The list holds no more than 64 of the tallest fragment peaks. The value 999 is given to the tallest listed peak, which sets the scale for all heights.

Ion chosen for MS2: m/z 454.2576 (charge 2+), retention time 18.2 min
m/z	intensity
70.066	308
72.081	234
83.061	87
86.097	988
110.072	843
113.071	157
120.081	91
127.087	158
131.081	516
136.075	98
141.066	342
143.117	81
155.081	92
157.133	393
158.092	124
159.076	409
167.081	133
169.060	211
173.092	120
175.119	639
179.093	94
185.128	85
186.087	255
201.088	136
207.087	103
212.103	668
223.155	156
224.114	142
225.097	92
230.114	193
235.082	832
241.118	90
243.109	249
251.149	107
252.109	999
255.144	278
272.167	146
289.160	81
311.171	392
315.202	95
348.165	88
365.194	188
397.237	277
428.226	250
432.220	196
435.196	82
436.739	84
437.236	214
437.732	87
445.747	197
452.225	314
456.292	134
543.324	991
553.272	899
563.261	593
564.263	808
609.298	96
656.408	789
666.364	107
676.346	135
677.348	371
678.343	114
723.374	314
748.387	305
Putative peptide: NHLSALPR
Confidence: firm
Formula: C39H66N14O11; Calculated monoisotopic mass: 906.5035 Da; Mass error: -3.2 ppm; Protein match: Cyclopropane-fatty-acyl-phospholipid synthase (cfa, Q0RHH6); Measured neutral mass: 906.501 Da
Matched peaks:
| m/z | ion |
|---|---|
| 70.066 | immonium P |
| 86.097 | immonium L/I |
| 110.072 | immonium H |
| 157.133 | int. AL-CO |
| 158.092 | y1-NH3 |
| 175.119 | y1 |
| 185.128 | int. AL |
| 223.155 | int. HL-CO |
| 224.114 | a2 |
| 235.082 | b2-NH3 |
| 251.149 | int. HL |
| 252.109 | b2 |
| 255.144 | y2-NH3 |
| 348.165 | b3-NH3 |
| 365.194 | b3 |
| 397.237 | y7++ |
| 435.196 | b4-NH3 |
| 445.747 | parent-NH3++ |
| 452.225 | b4 |
| 456.292 | y4 |
| 543.324 | y5 |
| 656.408 | y6 |
Likely interfering peptide: ASAIMQER, 2+, precursor 453.23. Ions: b2 159.076, b3 230.114, y3 432.220, y4 563.261, y5 676.346

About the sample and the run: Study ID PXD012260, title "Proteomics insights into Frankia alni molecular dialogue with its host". Material from Frankia alni ACN14a was analysed. Experimental condition: strain: ACN14a. The peptides result from digestion with trypsin. Instrument for these spectra: Q Exactive.